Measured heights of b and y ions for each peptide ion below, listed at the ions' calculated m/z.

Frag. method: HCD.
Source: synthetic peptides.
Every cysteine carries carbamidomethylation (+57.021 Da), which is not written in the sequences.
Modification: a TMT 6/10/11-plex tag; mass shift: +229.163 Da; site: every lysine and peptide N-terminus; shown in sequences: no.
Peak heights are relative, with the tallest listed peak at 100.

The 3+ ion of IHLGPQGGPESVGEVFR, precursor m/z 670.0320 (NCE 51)
175.119 35 y1+
240.660 12 b2++
297.202 3 b3++
322.187 7 y2+
325.713 12 b4++
343.254 99 b1+
374.239 1 b5++
421.256 10 y3+
438.269 2 b6++
466.779 1 b7++
480.313 100 b2+
495.290 2 b8++
550.298 2 y4+
593.397 15 b3+
607.320 11 y5+
650.419 21 b4+
706.388 5 y6+
793.420 9 y7+
794.420 3 b14++
922.463 3 y8+
1019.516 2 y9+
1076.537 1 y10+
1133.559 2 y11+

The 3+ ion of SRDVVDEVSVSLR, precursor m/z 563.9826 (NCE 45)
175.119 100 y1+
237.155 9 b2++
288.203 7 y2+
294.669 48 b3++
317.202 8 b1+
344.203 6 b4++
375.235 7 y3+
393.737 3 b5++
451.251 48 b6++
474.303 6 y4+
502.275 4 y9++
515.772 30 b7++
551.809 4 y10++
561.336 26 y5+
565.306 11 b8++
588.330 4 b3+
608.822 9 b9++
609.322 8 y11++
660.404 11 y6+
687.399 5 b4+
789.446 17 y7+
901.494 13 b6+
904.473 12 y8+
1003.542 7 y9+
1030.537 9 b7+
1129.605 4 b8+
1217.637 3 y11+

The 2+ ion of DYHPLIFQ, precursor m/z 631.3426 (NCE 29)
147.076 15 y1+
294.145 24 y2+
345.197 5 b1+
371.690 19 b4++
407.229 3 y3+
428.232 100 b5++
484.774 72 b6++
508.260 6 b2+
558.308 12 b7++
645.319 37 b3+
855.456 6 b5+
968.540 5 b6+

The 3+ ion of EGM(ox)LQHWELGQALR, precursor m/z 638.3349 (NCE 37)
175.119 46 y1+
288.203 6 y2+
359.213 6 b1+
359.240 4 y3+
416.234 22 b2+
471.239 23 b6++
486.767 1 y8++
487.299 6 y4+
544.320 56 y5+
555.296 23 y9++
563.270 59 b3+
564.279 19 b7++
628.800 16 b8++
657.404 74 y6+
675.867 1 y11++
676.354 30 b4+
685.342 5 b9++
713.853 4 b10++
777.896 3 y13++
786.447 100 y7+
804.412 43 b5+
813.401 1 b12++
941.471 6 b6+
972.526 91 y8+
1109.585 23 y9+
1237.644 2 y10+

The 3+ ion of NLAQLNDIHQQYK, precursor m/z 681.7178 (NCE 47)
344.213 90 b1+
376.276 58 y1+
457.297 94 b2+
466.761 2 y5++
528.334 100 b3+
539.339 43 y2+
656.393 88 b4+
667.398 24 y3+
769.477 17 b5+
795.456 16 y4+
883.520 9 b6+
932.515 5 y5+
998.547 48 b7+

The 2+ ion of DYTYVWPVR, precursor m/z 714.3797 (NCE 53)
175.119 71 y1+
274.187 4 y2+
345.197 100 b1+
371.240 19 y3+
508.260 59 b2+
557.319 5 y4+
609.308 73 b3+
772.371 21 b4+
871.440 3 b5+
920.499 1 y7+
1083.562 2 y8+

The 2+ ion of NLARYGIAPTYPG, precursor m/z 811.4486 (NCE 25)
173.092 25 y2+
336.155 7 y3+
344.213 3 b1+
457.297 2 b2+
528.334 1 b3+
534.256 10 y5+
544.824 7 b8++
593.351 3 b9++
605.293 3 y6+
643.875 20 b10++
684.435 1 b4+
725.406 100 b11++
773.933 10 b12++
847.499 1 b5+
1017.604 4 b7+
1088.641 11 b8+
1165.600 1 y11+
1278.684 2 y12+
1286.742 4 b10+
1449.805 10 b11+

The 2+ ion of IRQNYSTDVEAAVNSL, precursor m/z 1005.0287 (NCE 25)
333.177 10 y3+
604.317 24 b8++
653.851 5 b9++
718.373 24 b10++
753.891 43 b11++
789.410 100 b12++
838.944 71 b13++
895.965 57 b14++
939.481 33 b15++
1207.627 14 b8+
1306.695 5 b9+
1435.738 5 b10+
1506.775 5 b11+
1577.812 5 b12+
1676.880 5 b13+

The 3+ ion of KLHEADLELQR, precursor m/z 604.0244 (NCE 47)
175.119 100 y1+
294.218 27 b1++
303.178 7 y2+
350.760 17 b2++
416.262 25 y3+
419.289 29 b3++
483.810 17 b4++
519.329 8 b5++
545.304 8 y4+
576.843 64 b6++
587.428 20 b1+
658.388 39 y5+
700.512 5 b2+
844.452 8 y7+
973.495 6 y8+
1110.554 5 y9+

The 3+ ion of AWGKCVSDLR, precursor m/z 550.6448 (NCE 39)
175.119 16 y1+
288.203 100 y2+
301.207 9 b1+
451.287 6 b4++
487.287 2 b2+
531.302 6 b5++
544.308 2 b3+
580.836 4 b6++
582.324 2 y8++
624.352 5 b7++
675.364 4 y9++
681.866 75 b8++
738.408 4 b9++